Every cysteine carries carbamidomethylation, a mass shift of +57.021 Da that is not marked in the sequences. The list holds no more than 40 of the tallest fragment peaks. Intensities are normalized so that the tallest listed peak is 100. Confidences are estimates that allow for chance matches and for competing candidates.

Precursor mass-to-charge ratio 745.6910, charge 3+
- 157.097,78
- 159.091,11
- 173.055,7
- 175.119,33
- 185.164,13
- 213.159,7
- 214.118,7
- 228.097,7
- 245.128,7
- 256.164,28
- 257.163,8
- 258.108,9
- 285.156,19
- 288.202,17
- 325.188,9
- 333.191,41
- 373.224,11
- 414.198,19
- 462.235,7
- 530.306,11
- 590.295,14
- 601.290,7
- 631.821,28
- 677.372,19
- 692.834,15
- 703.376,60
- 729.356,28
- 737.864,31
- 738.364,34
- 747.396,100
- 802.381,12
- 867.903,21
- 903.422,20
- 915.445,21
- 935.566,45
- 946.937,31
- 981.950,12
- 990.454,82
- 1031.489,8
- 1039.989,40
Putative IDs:
* [Carbamyl]-IVSSAMEPDREYHFGQAVR [firm, 99%]
Modified residues: carbamylation on the N-terminus | Elemental formula: C96H147N29O31S | Error: -1.2 ppm | Intensity explained: 50% | Cleavages seen: 11 of 18 | Taxon: Homo sapiens | Observed mass: 2234.051 Da
Annotation:
b1: 157.097
y1: 175.119
b2: 256.164
y2-NH3: 257.163
b3-H2O: 325.188
y5: 530.306
y10++: 631.821
y6: 677.372
y12++: 737.864
y12++ isotope: 738.364
y13++: 802.381
y14++: 867.903
y15++: 903.422
y16++: 946.937
y17++: 990.454
y18++: 1039.989

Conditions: Biological source: Homo sapiens. Sample details: material: lung tissue; clinical group: lung squamous cell carcinoma tumor; method: label-free LC-MS/MS, Q Exactive, basic reversed-phase fractionation; fraction: bRPLC fraction 06. Proteolytic enzyme: trypsin. Fragmentation was carried out by HCD.